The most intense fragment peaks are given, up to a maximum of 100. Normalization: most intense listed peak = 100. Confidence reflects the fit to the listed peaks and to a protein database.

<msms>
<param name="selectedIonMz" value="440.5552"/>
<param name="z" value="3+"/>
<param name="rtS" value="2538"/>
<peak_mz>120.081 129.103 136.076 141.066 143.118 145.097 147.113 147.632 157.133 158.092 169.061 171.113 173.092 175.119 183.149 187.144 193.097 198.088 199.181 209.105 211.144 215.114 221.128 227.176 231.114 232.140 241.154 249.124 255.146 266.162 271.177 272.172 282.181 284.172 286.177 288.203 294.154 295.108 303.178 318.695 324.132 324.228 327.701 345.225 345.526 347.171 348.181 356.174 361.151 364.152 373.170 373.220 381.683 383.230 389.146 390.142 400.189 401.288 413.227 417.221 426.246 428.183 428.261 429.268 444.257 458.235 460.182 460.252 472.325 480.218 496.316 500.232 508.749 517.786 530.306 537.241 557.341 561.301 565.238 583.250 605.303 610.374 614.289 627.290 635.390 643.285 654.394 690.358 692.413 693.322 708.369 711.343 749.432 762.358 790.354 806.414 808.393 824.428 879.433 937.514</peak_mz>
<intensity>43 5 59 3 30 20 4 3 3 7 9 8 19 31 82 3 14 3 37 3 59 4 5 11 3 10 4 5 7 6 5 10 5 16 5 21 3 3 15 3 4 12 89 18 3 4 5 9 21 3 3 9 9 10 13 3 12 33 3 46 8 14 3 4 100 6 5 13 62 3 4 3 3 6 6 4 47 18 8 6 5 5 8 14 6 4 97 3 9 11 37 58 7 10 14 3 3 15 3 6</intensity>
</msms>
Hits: {"FGVHADYLNAGR": "high"}
Modifications: none
Molecular formula: C59H86N18O17
Monoisotopic mass: 1318.6418 Da
Explained intensity: 18%
Bond coverage: 9 of 11
Order taken from the database: F1-V3
Assigned peaks: imm Y = 136.076 | y4 = 417.221 | imm F = 120.081 | y1 = 175.119 | y3 = 303.178 | b7 = 790.354 | b6 = 627.290 | y2 = 232.140 | a7 = 762.358 | y1-17 = 158.092 | y5 = 530.306 | y2-17 = 215.114 | y8 = 879.433 | y9^2 = 508.749 | y7 = 808.393
Probable second peptide in the scan: TAIPLLPSQDHK, charge 3, m/z 440.58; its peaks: y1 = 147.113 | b2 = 173.092 | y2 = 284.172 | b3 = 286.177 | b4 = 383.230 | b5 = 496.316 | y5 = 614.289 | y6 = 711.343 | y7 = 824.428 | y8 = 937.514

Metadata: Source species: Moorella thermoacetica ATCC 39073. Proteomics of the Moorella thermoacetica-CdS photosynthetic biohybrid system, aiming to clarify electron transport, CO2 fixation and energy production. Sample conditions: strain: ATCC 39073. Digestion protease: trypsin. Fragmentation was carried out by HCD, with Orbitrap Fusion Lumos as the instrument.